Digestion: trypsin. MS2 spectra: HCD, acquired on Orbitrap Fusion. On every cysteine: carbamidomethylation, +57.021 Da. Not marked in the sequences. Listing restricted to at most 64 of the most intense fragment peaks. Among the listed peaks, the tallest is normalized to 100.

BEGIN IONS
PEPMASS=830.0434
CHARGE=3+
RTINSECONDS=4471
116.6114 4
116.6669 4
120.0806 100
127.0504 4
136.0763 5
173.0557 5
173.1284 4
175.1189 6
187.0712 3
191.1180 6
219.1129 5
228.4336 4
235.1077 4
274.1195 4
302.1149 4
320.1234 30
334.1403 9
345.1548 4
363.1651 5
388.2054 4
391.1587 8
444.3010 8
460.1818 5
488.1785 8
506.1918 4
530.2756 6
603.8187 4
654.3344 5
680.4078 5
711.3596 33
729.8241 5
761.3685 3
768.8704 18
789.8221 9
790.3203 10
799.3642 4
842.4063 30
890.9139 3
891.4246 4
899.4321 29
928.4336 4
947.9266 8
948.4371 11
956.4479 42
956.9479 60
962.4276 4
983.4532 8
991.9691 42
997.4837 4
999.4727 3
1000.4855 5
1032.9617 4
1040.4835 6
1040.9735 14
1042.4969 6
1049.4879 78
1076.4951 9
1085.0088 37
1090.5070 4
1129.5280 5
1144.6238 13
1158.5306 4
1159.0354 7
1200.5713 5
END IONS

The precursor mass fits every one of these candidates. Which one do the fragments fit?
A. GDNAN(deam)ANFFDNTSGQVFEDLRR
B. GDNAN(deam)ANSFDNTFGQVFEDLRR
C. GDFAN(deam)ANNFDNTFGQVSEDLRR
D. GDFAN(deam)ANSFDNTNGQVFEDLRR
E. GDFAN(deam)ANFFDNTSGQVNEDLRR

The answer is C. The counts of b and y ions that match are 9 for A, 4 for B, 19 for C, 12 for D and 12 for E.

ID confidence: 0.98
Assigned peaks: imm F 120.0806, b2+ 173.0557, y1+ 175.1189, int AN(deam) 187.0712, int FA-CO 191.1180, int FA 219.1129, b3-H2O+ 302.1149, b3+ 320.1234, int DFA 334.1403, a4+ 363.1651, y6++ 388.2054, b4+ 391.1587, y3+ 444.3010, b5-H2O+ 488.1785, b5+ 506.1918, y9++ 530.2756, y10++ 603.8187, y11++ 654.3344, y12++ 711.3596, y13++ 768.8704, y14++ 842.4063, y15-NH3++ 890.9139, y15++ 899.4321, y16-NH3++ 947.9266, y16++ 956.4479, y16++ iso1 956.9479, y17-NH3++ 983.4532, y17++ 991.9691, y18-H2O++ 1040.4835, y18-NH3++ 1040.9735, y18++ 1049.4879, y19-NH3++ 1076.4951, y19++ 1085.0088, y20++ 1158.5306, y20++ iso1 1159.0354